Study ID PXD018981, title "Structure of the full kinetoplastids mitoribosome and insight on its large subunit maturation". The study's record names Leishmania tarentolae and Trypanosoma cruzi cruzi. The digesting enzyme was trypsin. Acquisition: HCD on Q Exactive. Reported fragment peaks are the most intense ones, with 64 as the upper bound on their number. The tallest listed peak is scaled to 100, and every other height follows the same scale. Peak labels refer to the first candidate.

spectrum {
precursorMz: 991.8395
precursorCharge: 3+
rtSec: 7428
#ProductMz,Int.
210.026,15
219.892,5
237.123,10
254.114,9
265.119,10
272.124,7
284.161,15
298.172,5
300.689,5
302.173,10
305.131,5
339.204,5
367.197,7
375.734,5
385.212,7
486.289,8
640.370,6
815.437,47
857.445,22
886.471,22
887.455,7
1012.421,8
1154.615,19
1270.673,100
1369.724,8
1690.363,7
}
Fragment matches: y8 (815.437), y9 (886.471), y13 (1270.673), y14 (1369.724), y18^2 (857.445), b3 (302.173), b5 (486.289), b3-18 (284.161), b7-18 (640.370), internal PSS-18 (254.114), internal PSS (272.124), internal AAVP (339.204)
Ranked matches:
1. STLLATAQESEETTAAVPSSLAPVSANTAR [60%]